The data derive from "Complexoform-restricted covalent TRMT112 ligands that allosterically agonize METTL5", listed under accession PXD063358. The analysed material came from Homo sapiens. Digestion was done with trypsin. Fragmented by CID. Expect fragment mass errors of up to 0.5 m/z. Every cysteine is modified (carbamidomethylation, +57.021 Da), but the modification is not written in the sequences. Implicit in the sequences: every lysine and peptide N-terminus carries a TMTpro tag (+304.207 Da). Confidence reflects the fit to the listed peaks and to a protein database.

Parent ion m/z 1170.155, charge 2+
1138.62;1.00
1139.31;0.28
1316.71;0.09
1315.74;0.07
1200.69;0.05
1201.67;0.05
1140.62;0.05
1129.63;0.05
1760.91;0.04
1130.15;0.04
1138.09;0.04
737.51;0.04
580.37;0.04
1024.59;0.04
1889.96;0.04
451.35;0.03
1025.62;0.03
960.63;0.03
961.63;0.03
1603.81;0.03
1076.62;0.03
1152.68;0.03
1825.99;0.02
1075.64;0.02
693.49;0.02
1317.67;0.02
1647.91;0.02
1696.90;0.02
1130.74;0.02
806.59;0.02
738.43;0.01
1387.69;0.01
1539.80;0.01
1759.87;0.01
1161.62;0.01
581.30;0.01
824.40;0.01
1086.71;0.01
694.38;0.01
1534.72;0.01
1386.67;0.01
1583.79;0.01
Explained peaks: 451.35 y1, 580.37 y2, 693.49 y3, 1024.59 y6, 737.51 b1, 1200.69 b5, 1315.74 b6, 1386.67 b7, 1759.87 b10, 581.30 y2+i, 694.38 y3+i, 738.43 b1+i, 1201.67 b5+i
Candidates, best first: {"KSFNDDAM(+15.99)LIEK": "99%"}
PTMs: oxidation on M8 | Formula: C85[13C]21H174N18[15N]6O31S | Order taken from the database: S2-D5, M8-L9